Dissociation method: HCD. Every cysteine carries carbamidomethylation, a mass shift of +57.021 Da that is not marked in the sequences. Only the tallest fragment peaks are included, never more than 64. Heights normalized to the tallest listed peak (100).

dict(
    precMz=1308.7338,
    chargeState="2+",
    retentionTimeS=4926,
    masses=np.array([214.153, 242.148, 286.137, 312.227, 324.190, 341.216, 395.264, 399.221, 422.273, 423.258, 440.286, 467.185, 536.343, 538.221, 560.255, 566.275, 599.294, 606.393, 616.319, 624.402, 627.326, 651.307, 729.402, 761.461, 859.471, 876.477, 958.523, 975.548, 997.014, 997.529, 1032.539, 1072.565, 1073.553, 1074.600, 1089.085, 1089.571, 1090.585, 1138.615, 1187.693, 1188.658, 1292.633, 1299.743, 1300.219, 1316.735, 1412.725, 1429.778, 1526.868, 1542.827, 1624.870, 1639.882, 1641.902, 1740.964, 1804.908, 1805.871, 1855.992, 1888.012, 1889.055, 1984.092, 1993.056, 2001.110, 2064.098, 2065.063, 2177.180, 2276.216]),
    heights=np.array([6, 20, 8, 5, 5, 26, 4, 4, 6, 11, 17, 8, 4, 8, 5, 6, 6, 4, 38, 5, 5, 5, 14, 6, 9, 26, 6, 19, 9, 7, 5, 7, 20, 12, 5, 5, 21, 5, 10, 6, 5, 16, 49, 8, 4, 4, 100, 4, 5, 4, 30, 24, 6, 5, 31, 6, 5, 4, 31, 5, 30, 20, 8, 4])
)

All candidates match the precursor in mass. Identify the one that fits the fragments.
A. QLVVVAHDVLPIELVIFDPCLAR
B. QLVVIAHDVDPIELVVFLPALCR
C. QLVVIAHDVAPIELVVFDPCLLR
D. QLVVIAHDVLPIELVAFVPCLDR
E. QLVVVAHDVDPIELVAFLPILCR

Answer: B
b and y ions matched to peaks: 12 for A, 28 for B, 18 for C, 18 for D and 7 for E.

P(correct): 99%
Fragment assignments:
214.153 a2
242.148 b2
312.227 internal LVV
324.190 b3-NH3
341.216 b3
395.264 internal LPAL
422.273 b4-H2O
423.258 b4-NH3
440.286 b4
467.185 internal HDVD
536.343 b5-NH3
599.294 y5-NH3
606.393 b6-H2O
616.319 y5
624.402 b6
729.402 y6
761.461 b7
859.471 b8-NH3
876.477 b8
958.523 b9-NH3
975.548 b9
997.014 y17 2+
1032.539 y18 2+
1072.565 b10-H2O
1073.553 b10-NH3
1074.600 y9
1089.085 y19 2+
1090.585 b10
1138.615 y20 2+
1187.693 y10
1299.743 p-H2O 2+
1300.219 p-NH3 2+
1316.735 y11
1412.725 b13-NH3
1429.778 b13
1526.868 y13
1542.827 b14
1624.870 b15-NH3
1641.902 b15
1740.964 b16
1855.992 y16
1888.012 b17
1984.092 b18-NH3
1993.056 y17
2001.110 b18
2064.098 y18
2177.180 y19
2276.216 y20